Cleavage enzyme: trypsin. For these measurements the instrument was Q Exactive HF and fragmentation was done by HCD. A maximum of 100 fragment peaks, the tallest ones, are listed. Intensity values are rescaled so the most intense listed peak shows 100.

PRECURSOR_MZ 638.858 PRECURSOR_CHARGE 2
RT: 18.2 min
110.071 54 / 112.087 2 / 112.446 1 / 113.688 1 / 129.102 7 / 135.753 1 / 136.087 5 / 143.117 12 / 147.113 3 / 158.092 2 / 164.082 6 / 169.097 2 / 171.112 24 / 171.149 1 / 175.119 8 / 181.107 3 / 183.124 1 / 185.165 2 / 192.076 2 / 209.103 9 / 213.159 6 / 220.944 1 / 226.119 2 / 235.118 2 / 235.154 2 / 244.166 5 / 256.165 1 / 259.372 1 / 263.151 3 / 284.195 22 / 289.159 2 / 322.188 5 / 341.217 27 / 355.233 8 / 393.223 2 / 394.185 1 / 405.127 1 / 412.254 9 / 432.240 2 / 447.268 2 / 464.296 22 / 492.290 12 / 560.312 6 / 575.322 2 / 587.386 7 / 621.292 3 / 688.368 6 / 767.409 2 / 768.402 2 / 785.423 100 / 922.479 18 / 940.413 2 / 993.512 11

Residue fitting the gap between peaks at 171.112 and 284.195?
For a gap of 113.083, the match is leucine or isoleucine (L/I), with residue mass 113.084.

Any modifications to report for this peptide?
Modifications to report: none.

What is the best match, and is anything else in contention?
AVLAHPQGTIGGR
Match probability: 0.99

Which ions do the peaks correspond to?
{"175.119": "y_1+", "289.159": "y_3+", "560.312": "y_6+", "688.368": "y_7+", "785.423": "y_8+", "922.479": "y_9+", "993.512": "y_10+", "171.112": "b_2+", "284.195": "b_3+", "355.233": "b_4+", "492.290": "b_5+", "158.092": "y_1-NH3+", "767.409": "y_8-H2O+", "768.402": "y_8-NH3+", "143.117": "a_2+", "464.296": "a_5+", "181.107": "int(AH-CO)", "185.165": "int(VL-CO)", "209.103": "int(AH)", "213.159": "int(VL)", "226.119": "int(PQ)", "235.118": "int(HP)", "322.188": "int(LAH)", "110.071": "Imm-H", "112.087": "Imm-R-NH3"}

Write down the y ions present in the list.
y1, y3, y6, y7, y8, y9 and y10.

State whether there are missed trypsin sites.
No site was missed.

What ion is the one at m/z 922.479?
The identity of the m/z 922.479 peak is y_9+: the last 9 residues (HPQGTIGGR), charge 1+.

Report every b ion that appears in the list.
b2, b3, b4 and b5.